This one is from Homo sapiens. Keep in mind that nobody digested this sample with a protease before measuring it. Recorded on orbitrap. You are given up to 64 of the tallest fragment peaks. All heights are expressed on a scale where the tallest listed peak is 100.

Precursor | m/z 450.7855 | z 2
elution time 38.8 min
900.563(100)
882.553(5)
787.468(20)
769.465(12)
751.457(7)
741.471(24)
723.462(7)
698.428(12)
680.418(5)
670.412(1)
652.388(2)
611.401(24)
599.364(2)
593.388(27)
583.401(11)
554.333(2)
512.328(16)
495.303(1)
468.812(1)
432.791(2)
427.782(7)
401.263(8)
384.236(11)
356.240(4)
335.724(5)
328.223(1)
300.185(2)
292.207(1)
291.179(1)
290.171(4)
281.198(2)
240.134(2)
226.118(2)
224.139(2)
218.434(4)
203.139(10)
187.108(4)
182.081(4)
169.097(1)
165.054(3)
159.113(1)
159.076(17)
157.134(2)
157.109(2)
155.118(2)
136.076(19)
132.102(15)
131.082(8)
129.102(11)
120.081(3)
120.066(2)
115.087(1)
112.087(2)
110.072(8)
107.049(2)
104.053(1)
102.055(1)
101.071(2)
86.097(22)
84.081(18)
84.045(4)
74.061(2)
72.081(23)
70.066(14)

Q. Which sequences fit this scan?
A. RQVKVSAL 99%

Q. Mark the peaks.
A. 900.563 [prec], 593.388 [b5-H2O], 741.471 [a7], 611.401 [b5], 72.081 [imm(V)], 86.097 [imm(L/I)], 84.081 [imm(K-NH3)], 512.328 [b4], 132.102 [y1], 698.428 [b6], 769.465 [b7], 384.236 [b3], 583.401 [a5], 203.139 [y2], 751.457 [b7-H2O], 680.418 [b6-H2O], 290.171 [y3], 84.045 [imm(Q-NH3)], 356.240 [a3], 112.087 [imm(R-NH3)], 101.071 [imm(Q)], 495.303 [b4-NH3]

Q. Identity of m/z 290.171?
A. That's y3 at m/z 290.171, in other words the last 3 residues (SAL), charge 1+.

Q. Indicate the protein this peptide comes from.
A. Inactive tyrosine-protein kinase 7 (PTK7, Q13308), residues 942 to 949.